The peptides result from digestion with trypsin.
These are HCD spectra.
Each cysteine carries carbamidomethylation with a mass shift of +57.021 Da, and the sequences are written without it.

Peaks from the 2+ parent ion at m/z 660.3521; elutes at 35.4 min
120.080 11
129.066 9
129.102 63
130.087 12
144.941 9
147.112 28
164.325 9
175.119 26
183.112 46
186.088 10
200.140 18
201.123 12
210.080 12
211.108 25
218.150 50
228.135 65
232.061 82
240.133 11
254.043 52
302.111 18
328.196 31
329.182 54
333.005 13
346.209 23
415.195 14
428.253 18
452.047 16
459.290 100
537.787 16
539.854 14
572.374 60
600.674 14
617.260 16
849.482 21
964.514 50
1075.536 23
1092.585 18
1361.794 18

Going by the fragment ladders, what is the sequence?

Precursor m/z 660.3521 at 2+ works out to 1318.690 Da neutral mass.

y ions: C-terminus first, starting mass water plus a proton (19.018):
y1 147.112: +128.094 = K
y2 218.150: +71.038 = A
y3 346.209: +128.059 = Q
y4 459.290: +113.081 = L/I
y5 572.374: +113.084 = L/I
y7 849.482: +277.108 = a gap that could be N + Y
y8 964.514: +115.032 = D
y9 1092.585: +128.071 = Q
Step from the last y ion to MH+: 227.11 = a gap that could be L/I + N, or Q + V

Together the steps give [227.11]QD[277.108]LLQAK, with each open stretch written as its mass. Each L may be isoleucine.

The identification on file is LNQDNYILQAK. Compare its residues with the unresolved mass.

LN weighs 227.127, for the gap of 227.11.
NY weighs 277.106, for the gap of 277.108.
Calculated mass 1318.688 Da; observed 1318.690 Da.

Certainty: 99%
Annotation: y1 147.11 | y2 218.15 | y3 346.21 | y4 459.29 | y5 572.37 | y7 849.48 | y8 964.51 | y9 1092.59 | b2 228.14 | y1-H2O 129.10 | y1-NH3 130.09 | y2-NH3 201.12 | y3-NH3 329.18 | y9-NH3 1075.54 | y9-H2O^2 537.79 | b2-NH3 211.11 | a2 200.14 | a3 328.20